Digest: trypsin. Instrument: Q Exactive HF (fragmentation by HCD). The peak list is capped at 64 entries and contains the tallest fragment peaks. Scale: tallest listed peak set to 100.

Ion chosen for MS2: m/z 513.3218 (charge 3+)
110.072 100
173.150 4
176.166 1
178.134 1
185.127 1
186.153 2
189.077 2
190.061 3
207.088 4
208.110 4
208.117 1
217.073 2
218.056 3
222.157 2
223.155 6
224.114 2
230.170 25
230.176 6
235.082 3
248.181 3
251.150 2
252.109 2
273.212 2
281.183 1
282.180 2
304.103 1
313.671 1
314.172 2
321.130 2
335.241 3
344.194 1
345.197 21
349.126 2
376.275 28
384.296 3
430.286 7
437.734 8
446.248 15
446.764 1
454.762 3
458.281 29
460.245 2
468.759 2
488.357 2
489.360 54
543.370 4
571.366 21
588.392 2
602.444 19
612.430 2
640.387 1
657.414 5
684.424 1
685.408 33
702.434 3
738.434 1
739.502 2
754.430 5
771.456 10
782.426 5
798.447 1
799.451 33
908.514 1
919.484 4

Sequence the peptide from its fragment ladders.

The precursor is at m/z 513.3218, its charge is 3+, and its neutral mass is 1536.944 Da.

y series read C-terminus first; origin at water plus a proton (19.018):
y1 376.275: +357.257 = K(+229.16)
y2 489.360: +113.085 = L/I
y3 602.444: +113.084 = L/I
y4 739.502: +137.058 = H
MH+ exceeds the last y ion by 798.45, corresponding to a stretch that the mass alone does not identify

b ladder, read from the N-terminal end, beginning with a proton (1.007):
b1 345.197: +344.190 = D with the terminal +229.16
b2 458.281: +113.084 = L/I
b3 571.366: +113.085 = L/I
b4 685.408: +114.042 = N
b5 799.451: +114.043 = N

The peptide comes out as (+229.16)-DLLNNHILK(+229.16), calculated mass 1536.939 Da. These steps cannot tell L from I.

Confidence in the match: near certain
Assigned peaks:
imm(H) 110.072
int HI-28 223.155
int NH-28 224.114
whole tag 230.170
int HI 251.150
int NH 252.109
b1 345.197
y1 376.275
a2 430.286
b2 458.281
b6-17^2 460.245
b6^2 468.759
y2 489.360
a3 543.370
b3 571.366
y3 602.444
a4 657.414
b4 685.408
y4 739.502
a5 771.456
b5-17 782.426
b5 799.451
b6-17 919.484